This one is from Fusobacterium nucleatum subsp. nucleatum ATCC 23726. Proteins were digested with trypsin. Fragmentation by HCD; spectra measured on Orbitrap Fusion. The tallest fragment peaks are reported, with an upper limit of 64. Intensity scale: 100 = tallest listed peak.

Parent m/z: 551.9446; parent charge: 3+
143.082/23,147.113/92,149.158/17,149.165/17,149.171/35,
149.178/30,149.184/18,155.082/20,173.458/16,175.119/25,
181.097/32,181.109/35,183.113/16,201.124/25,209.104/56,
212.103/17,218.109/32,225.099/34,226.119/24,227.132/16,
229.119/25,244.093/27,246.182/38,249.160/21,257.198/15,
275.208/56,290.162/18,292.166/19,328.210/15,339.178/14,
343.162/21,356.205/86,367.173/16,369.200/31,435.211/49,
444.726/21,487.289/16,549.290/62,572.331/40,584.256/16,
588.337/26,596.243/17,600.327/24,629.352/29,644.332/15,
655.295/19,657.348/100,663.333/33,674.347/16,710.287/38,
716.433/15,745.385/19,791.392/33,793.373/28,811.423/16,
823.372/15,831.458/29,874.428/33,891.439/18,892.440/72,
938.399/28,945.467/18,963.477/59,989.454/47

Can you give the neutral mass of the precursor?
Applying (m/z − 1.00728) × 3 yields 1652.812 Da.

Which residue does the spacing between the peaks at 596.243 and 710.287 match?
The residue matching the gap of 114.044 is asparagine (N), residue mass 114.043.

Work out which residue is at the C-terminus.
K = lysine.

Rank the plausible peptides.
AASHNDNLDKNEVVK
Match confidence: very strong

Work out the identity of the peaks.
y1 (147.113), y2 (246.182), y5 (588.337), y6 (716.433), y7 (831.458), y11^2 (644.332), b2 (143.082), b4 (367.173), b6 (596.243), b7 (710.287), b8 (823.372), b9 (938.399), b12^2 (655.295), b3-H2O (212.103), a4 (339.178), internal DNL (343.162)

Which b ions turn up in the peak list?
b2, b4, b6, b7, b8, b9 and b12.